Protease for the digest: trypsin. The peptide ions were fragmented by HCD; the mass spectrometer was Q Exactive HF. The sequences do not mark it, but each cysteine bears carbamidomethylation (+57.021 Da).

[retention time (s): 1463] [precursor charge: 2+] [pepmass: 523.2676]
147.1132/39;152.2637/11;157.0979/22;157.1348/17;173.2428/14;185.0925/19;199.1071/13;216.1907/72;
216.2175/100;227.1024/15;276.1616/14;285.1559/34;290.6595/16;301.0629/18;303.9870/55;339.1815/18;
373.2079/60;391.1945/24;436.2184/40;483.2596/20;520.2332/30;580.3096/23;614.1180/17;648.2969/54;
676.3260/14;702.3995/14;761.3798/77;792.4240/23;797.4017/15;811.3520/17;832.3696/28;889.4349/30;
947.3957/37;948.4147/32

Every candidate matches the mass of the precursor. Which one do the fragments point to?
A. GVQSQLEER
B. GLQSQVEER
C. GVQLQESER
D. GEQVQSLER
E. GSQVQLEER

The answer is C, GVQLQESER. The b and y ion matches total 4 for A, 0 for B, 7 for C, 0 for D and 0 for E.

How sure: 0.99
Fragment matches:
b2	157.0979
b3	285.1559
y3	391.1945
y7-H2O++	436.2184
y4	520.2332
y5	648.2969
y6	761.3798
y7	889.4349